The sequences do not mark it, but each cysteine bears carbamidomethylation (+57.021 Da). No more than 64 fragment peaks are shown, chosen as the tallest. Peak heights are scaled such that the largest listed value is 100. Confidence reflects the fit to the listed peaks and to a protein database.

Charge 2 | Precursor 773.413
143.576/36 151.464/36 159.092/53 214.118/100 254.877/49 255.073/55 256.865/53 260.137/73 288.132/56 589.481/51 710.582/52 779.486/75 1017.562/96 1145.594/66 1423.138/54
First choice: TWLGAPIQFAWQK - probable
Calculated mass: 1544.8140 Da
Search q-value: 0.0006
Protein: WD repeat-containing protein 19 (WDR19, Q8NEZ3)
Organism: Homo sapiens
Annotation: 159.092 (Imm-W), 260.137 (a2), 288.132 (b2), 1017.562 (y8), 1145.594 (y10)

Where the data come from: The sample comes from Homo sapiens. Recorded for this sample: material: retinal pigment epithelium, organelle-enriched fraction; clinical group: no AMD (Minnesota Grading System stage 1). The digesting enzyme was trypsin. What were the spectra measured on? Orbitrap Fusion Lumos.